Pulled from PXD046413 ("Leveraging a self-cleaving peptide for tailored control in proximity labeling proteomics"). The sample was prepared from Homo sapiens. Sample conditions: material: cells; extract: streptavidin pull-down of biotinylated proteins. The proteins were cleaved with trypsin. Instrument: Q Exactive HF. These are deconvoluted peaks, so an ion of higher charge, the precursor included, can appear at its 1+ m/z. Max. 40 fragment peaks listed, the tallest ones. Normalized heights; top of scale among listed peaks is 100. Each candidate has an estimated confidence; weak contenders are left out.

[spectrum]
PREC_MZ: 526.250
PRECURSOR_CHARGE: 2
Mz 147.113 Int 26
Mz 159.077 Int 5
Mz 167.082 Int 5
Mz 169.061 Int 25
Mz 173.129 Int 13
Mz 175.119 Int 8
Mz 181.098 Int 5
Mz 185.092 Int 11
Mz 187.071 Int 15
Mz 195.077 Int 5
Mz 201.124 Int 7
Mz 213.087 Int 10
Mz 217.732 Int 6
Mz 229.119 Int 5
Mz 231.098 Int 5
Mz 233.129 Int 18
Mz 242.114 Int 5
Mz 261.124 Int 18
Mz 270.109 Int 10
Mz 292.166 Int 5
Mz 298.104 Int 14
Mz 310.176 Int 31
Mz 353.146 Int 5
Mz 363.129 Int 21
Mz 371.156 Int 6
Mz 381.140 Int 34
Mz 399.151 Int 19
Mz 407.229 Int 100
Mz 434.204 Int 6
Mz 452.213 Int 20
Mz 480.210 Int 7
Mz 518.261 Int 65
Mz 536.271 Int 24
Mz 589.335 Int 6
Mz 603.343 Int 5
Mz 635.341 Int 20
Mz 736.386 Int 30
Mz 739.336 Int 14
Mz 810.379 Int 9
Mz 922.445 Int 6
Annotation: 147.113 -> y1, 310.176 -> y2, 407.229 -> y3, 536.271 -> y4, 635.341 -> y5, 736.386 -> y6, 922.445 -> y8, 187.071 -> b2, 292.166 -> y2-H2O, 518.261 -> y4-H2O, 169.061 -> b2-H2O, 298.104 -> b3-H2O, 399.151 -> b4-H2O, 159.077 -> a2, 173.129 -> internal-TV-CO, 201.124 -> internal-TV, 213.087 -> internal-ET-H2O, 229.119 -> internal-VE, 231.098 -> internal-ET, 233.129 -> internal-PY-CO, 261.124 -> internal-PY
ID: EGETVEPYK (confidence 0.99)
Modifications: none
Elemental formula: C46H70N10O18
Bonds covered: 8 of 8
Protein: ATP-dependent RNA helicase A (DHX9, Q08211)
Organism: Homo sapiens